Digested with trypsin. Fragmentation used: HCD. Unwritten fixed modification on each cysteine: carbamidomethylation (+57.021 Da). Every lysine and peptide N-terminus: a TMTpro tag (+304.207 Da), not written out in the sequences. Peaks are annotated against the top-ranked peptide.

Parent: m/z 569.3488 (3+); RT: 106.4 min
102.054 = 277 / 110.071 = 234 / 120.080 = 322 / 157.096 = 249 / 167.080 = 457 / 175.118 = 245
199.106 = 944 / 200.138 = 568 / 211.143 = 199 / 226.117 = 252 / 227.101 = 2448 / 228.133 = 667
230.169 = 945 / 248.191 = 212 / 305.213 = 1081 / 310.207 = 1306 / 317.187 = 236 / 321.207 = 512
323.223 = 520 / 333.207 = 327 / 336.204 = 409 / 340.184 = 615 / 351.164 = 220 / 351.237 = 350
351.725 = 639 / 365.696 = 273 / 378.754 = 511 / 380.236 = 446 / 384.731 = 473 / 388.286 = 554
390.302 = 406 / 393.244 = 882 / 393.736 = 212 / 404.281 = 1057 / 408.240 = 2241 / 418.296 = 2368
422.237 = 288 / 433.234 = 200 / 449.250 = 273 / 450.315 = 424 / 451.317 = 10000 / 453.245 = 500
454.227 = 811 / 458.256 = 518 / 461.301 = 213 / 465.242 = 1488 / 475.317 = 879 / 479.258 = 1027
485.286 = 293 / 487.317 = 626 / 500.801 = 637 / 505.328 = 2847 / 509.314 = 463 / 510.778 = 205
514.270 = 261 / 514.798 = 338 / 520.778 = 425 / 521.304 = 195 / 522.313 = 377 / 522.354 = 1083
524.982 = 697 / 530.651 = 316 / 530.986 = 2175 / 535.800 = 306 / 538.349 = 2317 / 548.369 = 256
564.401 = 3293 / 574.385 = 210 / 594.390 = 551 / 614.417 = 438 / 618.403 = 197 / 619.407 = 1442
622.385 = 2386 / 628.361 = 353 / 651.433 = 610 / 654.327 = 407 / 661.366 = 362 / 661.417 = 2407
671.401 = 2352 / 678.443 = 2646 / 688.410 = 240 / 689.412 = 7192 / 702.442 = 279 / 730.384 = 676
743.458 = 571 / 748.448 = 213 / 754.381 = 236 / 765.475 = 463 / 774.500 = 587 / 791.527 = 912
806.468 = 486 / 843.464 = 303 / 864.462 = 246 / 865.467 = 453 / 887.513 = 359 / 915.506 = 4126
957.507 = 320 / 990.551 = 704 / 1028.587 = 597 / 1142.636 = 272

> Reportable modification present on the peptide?
Nope.

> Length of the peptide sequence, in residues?
Length: 10 residues.

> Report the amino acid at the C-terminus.
Lysine (K)

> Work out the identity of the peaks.
m/z 451.317: y1
m/z 564.401: y2
m/z 678.443: y3
m/z 791.527: y4
m/z 509.314: y6(2+)
m/z 418.296: b1
m/z 505.328: b2
m/z 689.412: b4
m/z 915.506: b6
m/z 1028.587: b7
m/z 1142.636: b8
m/z 661.417: y3-17
m/z 774.500: y4-17
m/z 500.801: y6-17(2+)
m/z 487.317: b2-18
m/z 671.401: b4-18
m/z 390.302: a1
m/z 574.385: a3
m/z 887.513: a6
m/z 199.106: int(PE-28)
m/z 200.138: int(LN-28)
m/z 227.101: int(PE)
m/z 228.133: int(LN)
m/z 340.184: int(PEL)
m/z 454.227: int(PELN)
m/z 102.054: imm. E
m/z 305.213: cleaved tag

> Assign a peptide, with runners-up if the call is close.
ISPSPELNLK [99%]

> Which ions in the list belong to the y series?
y1, y2, y3, y4 and y6.